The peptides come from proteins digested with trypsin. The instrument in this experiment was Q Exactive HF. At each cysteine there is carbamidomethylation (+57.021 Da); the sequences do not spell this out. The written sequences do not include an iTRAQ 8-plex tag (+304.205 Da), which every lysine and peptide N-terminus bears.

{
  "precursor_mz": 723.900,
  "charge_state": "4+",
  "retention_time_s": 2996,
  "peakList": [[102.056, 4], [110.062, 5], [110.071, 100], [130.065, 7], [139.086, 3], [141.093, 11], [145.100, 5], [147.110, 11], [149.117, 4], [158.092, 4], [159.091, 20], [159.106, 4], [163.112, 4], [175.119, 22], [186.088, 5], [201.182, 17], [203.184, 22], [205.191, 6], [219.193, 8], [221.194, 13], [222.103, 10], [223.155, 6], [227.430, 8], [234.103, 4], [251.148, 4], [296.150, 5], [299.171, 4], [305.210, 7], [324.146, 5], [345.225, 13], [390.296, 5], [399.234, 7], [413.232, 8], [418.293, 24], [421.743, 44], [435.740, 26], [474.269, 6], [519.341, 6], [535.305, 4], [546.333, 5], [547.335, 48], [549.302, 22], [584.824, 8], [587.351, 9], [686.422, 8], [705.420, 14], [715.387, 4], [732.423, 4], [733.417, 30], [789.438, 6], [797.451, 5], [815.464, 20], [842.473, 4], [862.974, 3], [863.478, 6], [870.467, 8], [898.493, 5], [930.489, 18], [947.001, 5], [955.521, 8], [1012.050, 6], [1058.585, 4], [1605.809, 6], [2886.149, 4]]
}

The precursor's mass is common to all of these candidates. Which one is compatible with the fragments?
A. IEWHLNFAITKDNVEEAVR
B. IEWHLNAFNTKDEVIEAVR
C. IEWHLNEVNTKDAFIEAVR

IEWHLNAFNTKDEVIEAVR (B). Matched b and y ions: 13 for A, 21 for B and 13 for C.

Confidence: 99%
Peak identities: 102.056 (E immonium), 110.071 (H immonium), 158.092 (y1-NH3), 159.091 (W immonium), 175.119 (y1), 186.088 (int(NA)), 223.155 (int(HL-CO)), 251.148 (int(HL)), 296.150 (int(WH-CO)), 299.171 (int(LNA)), 324.146 (int(WH)), 345.225 (y3), 390.296 (a1), 399.234 (y7-H2O^2), 418.293 (b1), 435.740 (b4^2), 474.269 (y4), 519.341 (a2), 547.335 (b2), 549.302 (b6^2), 584.824 (b7^2), 587.351 (y5), 686.422 (y6), 705.420 (a3), 715.387 (b9^2), 732.423 (y10^2), 733.417 (b3), 789.438 (y11^2), 797.451 (y7-H2O), 815.464 (y7), 862.974 (y12^2), 863.478 (y12^2+i), 870.467 (b4), 898.493 (y13^2), 930.489 (y8), 947.001 (y14-NH3^2), 955.521 (y14^2), 1012.050 (y15^2)